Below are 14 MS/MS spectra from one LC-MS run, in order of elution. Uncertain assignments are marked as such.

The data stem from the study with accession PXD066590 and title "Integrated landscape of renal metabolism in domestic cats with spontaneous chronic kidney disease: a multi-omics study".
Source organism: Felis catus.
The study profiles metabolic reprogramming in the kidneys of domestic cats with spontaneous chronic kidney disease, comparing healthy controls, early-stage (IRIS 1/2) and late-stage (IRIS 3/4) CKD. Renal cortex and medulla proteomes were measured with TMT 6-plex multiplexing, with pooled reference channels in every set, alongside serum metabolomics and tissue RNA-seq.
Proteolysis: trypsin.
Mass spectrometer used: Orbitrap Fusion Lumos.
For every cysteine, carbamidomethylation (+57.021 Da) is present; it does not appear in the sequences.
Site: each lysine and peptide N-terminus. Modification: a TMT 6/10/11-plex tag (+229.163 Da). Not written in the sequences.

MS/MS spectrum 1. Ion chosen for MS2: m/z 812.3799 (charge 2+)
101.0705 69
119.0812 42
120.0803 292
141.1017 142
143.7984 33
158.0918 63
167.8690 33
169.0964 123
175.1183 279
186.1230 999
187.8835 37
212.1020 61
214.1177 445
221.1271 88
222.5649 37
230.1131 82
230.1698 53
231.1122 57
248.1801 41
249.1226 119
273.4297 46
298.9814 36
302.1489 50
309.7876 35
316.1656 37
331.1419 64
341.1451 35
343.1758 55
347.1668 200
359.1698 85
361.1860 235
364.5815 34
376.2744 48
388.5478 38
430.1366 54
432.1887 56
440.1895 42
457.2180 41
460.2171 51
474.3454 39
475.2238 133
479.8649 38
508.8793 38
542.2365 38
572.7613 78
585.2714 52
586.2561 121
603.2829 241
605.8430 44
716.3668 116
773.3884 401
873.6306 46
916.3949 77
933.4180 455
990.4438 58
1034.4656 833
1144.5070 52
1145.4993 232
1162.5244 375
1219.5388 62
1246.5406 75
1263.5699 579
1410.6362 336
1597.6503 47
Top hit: no reliable match

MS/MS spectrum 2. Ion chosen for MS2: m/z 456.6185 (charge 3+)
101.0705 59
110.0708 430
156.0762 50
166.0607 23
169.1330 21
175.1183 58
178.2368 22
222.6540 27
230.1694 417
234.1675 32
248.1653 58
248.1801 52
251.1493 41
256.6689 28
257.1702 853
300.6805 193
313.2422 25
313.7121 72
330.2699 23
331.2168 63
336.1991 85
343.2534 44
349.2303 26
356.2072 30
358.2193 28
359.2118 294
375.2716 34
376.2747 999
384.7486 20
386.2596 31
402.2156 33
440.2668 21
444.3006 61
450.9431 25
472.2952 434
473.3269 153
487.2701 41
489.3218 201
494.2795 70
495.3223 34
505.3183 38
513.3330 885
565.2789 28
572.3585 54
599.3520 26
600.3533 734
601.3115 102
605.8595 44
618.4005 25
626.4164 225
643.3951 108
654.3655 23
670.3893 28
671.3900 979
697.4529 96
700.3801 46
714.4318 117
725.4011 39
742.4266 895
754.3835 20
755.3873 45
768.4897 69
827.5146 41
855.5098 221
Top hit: no peptide assigned

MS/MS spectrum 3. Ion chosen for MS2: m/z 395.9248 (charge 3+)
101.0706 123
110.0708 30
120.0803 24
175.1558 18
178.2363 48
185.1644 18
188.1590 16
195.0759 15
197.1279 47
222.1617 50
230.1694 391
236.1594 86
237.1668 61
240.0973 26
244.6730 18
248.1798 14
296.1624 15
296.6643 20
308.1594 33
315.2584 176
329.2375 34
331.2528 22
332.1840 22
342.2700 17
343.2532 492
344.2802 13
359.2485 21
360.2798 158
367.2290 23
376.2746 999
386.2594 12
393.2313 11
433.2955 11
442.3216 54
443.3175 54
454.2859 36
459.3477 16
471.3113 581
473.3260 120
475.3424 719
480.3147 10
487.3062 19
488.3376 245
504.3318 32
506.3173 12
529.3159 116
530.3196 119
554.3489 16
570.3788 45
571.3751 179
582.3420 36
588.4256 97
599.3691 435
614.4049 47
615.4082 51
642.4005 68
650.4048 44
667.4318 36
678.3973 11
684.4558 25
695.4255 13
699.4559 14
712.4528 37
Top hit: unidentified

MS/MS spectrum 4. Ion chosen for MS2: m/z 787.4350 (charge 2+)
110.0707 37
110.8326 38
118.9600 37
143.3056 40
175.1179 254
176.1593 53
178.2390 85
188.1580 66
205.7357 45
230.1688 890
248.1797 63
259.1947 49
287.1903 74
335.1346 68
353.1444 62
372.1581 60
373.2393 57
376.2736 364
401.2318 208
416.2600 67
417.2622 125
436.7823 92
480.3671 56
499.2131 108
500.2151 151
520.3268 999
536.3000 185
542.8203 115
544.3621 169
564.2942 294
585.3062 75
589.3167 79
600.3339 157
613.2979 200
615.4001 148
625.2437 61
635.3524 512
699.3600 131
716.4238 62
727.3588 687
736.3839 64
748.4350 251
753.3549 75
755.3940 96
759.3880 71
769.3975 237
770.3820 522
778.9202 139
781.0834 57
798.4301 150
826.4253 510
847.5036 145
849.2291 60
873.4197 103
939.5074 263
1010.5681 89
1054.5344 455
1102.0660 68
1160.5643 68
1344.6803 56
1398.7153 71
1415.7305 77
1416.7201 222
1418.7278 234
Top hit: unassigned

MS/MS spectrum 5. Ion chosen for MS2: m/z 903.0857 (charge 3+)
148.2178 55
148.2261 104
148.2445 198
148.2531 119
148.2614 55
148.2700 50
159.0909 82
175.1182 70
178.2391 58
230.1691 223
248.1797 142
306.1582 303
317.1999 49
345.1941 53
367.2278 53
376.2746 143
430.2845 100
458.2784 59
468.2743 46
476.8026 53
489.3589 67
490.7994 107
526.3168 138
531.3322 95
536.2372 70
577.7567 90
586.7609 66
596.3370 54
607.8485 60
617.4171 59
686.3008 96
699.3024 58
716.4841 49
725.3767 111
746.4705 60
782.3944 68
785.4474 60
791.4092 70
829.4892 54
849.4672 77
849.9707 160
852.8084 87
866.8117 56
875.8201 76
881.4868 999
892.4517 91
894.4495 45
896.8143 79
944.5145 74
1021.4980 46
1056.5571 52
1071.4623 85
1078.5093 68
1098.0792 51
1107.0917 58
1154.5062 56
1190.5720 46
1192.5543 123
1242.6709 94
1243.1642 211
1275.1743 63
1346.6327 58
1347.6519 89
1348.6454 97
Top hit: no reliable match
Several fragments fit a peptide of similar m/z: HTQEGCETWGVNGETGTLVDMR, 3+, precursor 902.75. Ions: y1+ 175.1182, y2+ 306.1582, b2+ 468.2743, b3+ 596.3370, b4+ 725.3767, b5+ 782.3944, y7+ 791.4092, y8+ 892.4517, y9+ 1021.4980, y13+ 1348.6454

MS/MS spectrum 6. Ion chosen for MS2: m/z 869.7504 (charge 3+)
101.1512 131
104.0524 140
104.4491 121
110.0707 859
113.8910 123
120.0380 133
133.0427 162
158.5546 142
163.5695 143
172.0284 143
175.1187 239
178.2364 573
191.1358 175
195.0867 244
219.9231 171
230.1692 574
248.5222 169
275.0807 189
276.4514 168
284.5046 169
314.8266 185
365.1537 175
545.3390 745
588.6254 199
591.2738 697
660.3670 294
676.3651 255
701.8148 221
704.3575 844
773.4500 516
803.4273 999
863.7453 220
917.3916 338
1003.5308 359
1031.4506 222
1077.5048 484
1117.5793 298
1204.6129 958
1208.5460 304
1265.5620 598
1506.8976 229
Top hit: no confident match
Several fragments fit a peptide of similar m/z: NSCIVCNMGHSNTEIDVASLR, 3+, precursor 869.41. Ions: y1+ 175.1187, y5+ 545.3390, b3+ 591.2738, y6+ 660.3670, b4+ 704.3575, y7+ 773.4500, b5+ 803.4273, b7+ 1077.5048, y10+ 1117.5793, y11+ 1204.6129, b8+ 1208.5460, b9+ 1265.5620

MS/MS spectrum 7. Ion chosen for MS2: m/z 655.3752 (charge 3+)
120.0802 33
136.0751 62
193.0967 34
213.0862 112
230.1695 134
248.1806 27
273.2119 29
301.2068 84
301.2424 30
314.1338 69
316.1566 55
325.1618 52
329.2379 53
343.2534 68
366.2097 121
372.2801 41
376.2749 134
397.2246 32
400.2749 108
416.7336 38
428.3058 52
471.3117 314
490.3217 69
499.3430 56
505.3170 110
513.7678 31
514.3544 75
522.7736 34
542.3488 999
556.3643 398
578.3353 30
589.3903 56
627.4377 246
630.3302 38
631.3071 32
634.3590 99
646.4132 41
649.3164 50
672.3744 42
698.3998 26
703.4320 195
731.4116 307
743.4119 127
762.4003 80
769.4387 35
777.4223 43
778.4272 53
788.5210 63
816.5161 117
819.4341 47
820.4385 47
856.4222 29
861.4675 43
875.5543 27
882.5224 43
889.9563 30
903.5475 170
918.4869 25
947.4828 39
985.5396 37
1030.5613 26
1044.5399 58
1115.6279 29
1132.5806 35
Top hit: not identified

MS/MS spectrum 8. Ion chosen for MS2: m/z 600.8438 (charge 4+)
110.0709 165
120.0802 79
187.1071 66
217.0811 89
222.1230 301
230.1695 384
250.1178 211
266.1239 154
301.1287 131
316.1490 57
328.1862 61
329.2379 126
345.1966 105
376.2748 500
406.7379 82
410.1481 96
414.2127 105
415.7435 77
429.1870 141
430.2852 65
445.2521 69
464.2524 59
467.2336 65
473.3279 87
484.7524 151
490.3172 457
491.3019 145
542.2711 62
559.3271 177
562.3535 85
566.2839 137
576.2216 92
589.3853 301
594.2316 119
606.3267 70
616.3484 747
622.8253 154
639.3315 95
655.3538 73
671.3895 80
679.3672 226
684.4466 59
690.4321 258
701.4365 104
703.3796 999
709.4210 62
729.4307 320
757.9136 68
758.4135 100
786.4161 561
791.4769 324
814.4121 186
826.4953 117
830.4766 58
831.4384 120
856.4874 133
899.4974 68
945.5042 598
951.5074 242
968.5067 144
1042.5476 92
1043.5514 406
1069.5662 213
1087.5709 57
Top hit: no peptide assigned

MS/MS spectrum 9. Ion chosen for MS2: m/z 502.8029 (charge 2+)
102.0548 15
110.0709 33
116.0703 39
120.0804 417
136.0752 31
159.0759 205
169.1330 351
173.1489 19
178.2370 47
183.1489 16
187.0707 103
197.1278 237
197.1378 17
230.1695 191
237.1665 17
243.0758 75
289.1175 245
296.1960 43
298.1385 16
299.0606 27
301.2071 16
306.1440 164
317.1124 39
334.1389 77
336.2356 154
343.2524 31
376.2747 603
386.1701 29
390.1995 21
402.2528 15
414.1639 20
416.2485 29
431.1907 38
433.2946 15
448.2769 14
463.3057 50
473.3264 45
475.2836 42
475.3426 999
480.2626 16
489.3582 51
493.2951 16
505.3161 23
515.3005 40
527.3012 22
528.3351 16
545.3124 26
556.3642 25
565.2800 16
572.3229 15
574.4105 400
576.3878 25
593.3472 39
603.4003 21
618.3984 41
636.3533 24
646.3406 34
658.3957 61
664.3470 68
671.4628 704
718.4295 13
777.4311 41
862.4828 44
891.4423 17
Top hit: unknown

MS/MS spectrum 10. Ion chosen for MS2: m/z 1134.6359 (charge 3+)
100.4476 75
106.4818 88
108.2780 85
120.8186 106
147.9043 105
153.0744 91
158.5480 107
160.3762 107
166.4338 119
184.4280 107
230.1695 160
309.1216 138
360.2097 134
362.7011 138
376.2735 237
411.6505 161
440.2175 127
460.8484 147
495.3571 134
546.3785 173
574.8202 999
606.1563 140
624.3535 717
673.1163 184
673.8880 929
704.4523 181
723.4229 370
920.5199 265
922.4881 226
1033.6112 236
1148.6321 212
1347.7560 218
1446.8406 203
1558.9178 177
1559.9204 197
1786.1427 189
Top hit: no reliable match

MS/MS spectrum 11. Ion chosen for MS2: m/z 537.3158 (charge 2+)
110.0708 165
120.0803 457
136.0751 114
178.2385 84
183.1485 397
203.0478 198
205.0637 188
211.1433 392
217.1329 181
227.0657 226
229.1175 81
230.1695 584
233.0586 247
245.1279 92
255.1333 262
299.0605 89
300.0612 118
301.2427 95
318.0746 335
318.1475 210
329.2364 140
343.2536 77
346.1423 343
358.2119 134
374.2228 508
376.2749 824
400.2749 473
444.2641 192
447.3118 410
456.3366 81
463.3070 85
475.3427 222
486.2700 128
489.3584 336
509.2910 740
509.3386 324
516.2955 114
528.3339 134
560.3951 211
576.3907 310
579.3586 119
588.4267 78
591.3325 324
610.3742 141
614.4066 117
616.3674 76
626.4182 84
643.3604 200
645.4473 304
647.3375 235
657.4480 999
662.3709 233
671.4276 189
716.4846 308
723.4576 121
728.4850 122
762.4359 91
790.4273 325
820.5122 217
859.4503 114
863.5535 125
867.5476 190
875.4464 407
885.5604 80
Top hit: unidentified

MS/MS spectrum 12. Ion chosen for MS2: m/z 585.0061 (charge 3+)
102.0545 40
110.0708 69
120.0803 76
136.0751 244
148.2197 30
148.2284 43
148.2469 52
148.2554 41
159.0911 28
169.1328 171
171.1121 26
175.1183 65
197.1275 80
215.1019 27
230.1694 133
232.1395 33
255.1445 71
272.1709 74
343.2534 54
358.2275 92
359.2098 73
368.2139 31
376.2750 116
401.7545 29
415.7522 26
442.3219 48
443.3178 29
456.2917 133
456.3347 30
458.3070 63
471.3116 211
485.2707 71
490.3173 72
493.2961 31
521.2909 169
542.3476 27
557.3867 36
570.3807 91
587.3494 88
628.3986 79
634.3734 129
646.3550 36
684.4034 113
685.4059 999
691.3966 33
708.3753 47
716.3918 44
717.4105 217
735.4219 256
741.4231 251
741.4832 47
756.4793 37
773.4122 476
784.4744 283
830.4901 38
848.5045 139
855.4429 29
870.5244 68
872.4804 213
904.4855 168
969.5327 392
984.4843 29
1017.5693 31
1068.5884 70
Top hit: no confident match

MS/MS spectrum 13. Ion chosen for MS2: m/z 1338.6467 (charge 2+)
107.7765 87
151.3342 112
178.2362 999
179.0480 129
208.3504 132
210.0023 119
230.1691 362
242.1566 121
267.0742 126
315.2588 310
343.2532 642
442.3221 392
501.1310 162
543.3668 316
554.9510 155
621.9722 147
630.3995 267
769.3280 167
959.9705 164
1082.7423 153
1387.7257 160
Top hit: not identified

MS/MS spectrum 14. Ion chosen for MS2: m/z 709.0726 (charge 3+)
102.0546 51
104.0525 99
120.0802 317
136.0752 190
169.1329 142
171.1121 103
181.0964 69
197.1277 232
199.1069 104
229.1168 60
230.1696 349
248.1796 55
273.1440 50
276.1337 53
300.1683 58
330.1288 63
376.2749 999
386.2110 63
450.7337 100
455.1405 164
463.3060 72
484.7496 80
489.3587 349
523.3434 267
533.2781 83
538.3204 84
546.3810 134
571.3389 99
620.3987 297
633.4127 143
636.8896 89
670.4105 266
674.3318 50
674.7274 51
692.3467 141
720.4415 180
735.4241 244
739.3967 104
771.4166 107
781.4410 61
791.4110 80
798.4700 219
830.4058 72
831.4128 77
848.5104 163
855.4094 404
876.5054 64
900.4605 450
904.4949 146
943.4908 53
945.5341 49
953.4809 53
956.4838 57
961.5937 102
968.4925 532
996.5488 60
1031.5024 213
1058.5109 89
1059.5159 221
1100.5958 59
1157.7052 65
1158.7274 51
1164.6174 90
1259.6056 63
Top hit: unknown
Several fragments fit a peptide of similar m/z: NVQAEEMVEFSSGLK, 3+, precursor 709.38. Ions: y1+ 376.2749, y2+ 489.3587, y3+ 546.3810, b3+ 571.3389, y4+ 633.4127, y5+ 720.4415, b5+ 771.4166, b6+ 900.4605, b7+ 1031.5024, b9+ 1259.6056